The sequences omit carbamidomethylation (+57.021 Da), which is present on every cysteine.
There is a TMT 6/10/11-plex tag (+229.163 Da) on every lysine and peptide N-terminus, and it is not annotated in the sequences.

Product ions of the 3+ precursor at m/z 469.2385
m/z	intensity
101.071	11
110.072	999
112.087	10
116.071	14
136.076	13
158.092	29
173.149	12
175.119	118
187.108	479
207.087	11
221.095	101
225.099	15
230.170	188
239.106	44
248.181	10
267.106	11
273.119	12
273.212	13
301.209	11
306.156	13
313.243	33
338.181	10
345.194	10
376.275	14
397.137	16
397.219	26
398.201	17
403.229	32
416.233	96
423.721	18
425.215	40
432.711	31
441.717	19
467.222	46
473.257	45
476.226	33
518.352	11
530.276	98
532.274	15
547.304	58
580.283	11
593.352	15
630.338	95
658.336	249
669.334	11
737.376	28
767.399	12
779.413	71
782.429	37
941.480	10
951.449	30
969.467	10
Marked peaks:
mz,ion
187.108,y2 +PA
306.156,y6^2+
301.209,b1 +A
416.233,b2 +D
473.257,b3 +G
530.276,b4 +G
658.336,b5 +Q
398.201,b6^2+ +H
441.717,b7^2+ +S
969.467,b8 +S
432.711,b7-H2O^2+
951.449,b8-H2O
476.226,b8-H2O^2+
273.212,a1
630.338,a5
207.087,internal-HS-H2O
225.099,internal-HS
338.181,internal-SIH
425.215,internal-HSSI
101.071,Q immonium
110.072,H immonium
230.170,cleaved tag
Proposed peptide: ADGGQHSSIHPA [99%]
Modified residues: only the fixed ones
Chemical formula: C56[13C]4H93N18[15N]O20
Intensity explained: 75%
Backbone bonds with an ion: 9 of 11
Termini: one end was not made by the enzyme
Residues the ladder does not order: I9-H10, P11-A12

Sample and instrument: Organism(s): Homo sapiens. Conditions of this sample: material: lysate mix of HEK293, K-562, HepG2 cells and placenta; method: kinobeads pull-down, TMT labelled. Peptides were generated by digestion with trypsin.